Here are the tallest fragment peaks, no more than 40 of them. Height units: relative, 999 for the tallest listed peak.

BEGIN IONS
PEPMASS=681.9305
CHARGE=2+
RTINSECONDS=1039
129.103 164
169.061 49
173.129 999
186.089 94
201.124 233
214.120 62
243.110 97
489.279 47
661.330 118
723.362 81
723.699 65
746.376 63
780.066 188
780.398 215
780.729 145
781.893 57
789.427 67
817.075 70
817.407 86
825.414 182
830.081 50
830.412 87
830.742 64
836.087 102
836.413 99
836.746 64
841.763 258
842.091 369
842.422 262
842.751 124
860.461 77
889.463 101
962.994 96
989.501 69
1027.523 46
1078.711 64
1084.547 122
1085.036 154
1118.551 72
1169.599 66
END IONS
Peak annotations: 1078.711 y10; 214.120 b2 +NV; 129.103 y1-18
ID: NVAPVKAPVLQVK
Reliability: 60%
Competing matches: n/a

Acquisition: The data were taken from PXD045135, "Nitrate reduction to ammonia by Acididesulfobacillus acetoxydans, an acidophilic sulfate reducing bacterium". Species: Acididesulfobacillus acetoxydans. The protease here was trypsin. MS2 spectra: HCD, acquired on Orbitrap Exploris 480.